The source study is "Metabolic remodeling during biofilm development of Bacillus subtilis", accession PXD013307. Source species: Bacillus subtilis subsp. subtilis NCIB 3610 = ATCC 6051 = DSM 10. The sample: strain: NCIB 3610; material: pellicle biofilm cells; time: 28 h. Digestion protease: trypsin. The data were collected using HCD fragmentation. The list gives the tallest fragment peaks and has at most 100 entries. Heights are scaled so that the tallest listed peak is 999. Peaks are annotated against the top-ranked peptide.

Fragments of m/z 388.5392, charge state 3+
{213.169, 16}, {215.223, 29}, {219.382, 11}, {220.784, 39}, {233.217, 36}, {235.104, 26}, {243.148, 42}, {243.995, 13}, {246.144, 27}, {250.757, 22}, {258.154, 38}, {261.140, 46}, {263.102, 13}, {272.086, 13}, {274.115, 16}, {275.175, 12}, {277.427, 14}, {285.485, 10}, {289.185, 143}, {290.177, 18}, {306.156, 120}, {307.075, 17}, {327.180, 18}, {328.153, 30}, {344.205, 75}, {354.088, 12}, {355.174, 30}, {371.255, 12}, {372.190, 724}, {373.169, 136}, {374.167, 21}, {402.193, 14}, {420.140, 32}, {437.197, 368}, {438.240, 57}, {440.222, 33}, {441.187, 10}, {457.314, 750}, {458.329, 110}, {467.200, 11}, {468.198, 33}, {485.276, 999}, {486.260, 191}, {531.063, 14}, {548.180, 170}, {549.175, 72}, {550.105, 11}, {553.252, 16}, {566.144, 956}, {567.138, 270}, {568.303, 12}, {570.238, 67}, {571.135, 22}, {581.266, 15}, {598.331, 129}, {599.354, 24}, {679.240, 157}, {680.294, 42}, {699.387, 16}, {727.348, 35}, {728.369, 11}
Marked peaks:
y2	306.156
y3	437.197
b2	258.154
b3	372.190
b4	485.276
b4^2+	243.148
b3-NH3	355.174
a3	344.205
internal-LEM	374.167
Candidates, best first:
1. RTNLLEMMR (prob. 0.98)
Modifications: none
Elemental formula: C47H86N16O14S2
Monoisotopic mass: 1162.5951 Da
Share of listed intensity explained: 38%
Bonds covered: 5 of 8
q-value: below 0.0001
Organism: Bacillus subtilis
Measured neutral mass: 1162.596 Da
Order not fixed by the main ion series: R1-T2, L5-E6, M8-R9